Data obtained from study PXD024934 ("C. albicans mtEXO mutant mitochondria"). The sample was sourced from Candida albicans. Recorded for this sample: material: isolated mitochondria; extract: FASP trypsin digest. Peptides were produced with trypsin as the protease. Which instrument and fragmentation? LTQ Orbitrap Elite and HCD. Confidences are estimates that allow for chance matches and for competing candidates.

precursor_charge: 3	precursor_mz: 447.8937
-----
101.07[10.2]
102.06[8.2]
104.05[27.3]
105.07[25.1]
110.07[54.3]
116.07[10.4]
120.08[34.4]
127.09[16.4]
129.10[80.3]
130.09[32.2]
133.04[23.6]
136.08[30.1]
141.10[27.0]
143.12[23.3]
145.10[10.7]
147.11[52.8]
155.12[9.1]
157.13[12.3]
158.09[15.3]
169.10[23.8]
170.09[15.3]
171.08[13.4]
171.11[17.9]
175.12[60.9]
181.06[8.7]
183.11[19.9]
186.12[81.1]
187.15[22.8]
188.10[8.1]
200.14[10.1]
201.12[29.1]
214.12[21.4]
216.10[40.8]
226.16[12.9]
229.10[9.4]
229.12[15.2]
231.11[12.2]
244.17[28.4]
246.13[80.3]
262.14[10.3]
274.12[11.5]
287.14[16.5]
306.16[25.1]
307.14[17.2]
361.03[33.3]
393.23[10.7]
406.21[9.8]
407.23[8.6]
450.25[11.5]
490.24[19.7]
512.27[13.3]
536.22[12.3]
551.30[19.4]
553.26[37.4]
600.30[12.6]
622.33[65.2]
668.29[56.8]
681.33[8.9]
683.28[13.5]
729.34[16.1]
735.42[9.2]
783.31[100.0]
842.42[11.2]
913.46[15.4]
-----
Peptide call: NVSQAIEGHVC[+57.0215]K (high)
Elemental formula: C55H92N18O19S | Calculated mass: 1340.6507 Da | Explained intensity: 29% | Bond coverage: 8 of 11 | Species: Candida albicans | Observed mass: 1340.659 Da
Matched peaks: 101.07: imm Q, 102.06: imm E, 110.07: imm H, 129.10: y(1)-18, 130.09: y(1)-17, 133.04: imm C(cam), 147.11: y(1), 186.12: a(2), 214.12: b(2), 287.14: int. SQA, 307.14: y(2), 406.21: y(3), 600.30: y(5), 729.34: y(6), 842.42: y(7), 913.46: y(8)